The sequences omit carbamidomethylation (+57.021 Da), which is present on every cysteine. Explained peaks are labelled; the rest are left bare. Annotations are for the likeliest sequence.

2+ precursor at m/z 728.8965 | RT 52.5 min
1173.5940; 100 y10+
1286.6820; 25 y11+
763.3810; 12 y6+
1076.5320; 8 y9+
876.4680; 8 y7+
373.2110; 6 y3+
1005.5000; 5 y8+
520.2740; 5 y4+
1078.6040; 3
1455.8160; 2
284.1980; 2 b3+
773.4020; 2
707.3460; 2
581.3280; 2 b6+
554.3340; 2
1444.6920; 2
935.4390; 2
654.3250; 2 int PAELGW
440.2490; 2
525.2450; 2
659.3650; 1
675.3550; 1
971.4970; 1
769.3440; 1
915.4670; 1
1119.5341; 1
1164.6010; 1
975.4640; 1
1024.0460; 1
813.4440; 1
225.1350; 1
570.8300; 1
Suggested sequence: GILPAELGWFPEK
Conf.: 99%
Runners-up: none
PTMs: none
Formula: C71H105N15O18
Bond coverage: 8 of 12
Source protein: UDP-N-acetylmuramate: L-alanyl-gamma-D-glutamyl-meso-diaminopimelate ligase (SAMN05444388_103405, A0A1M5LBA5)
Protein positions: 46-58
Organism: Flavobacterium johnsoniae
Neutral mass: 1455.778 Da
Order not shown by the fragments: G1-I2, G8-W9, P11-K13

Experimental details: The specimen is from Flavobacterium johnsoniae. The peptides come from proteins digested with trypsin. Spectra from timsTOF Pro.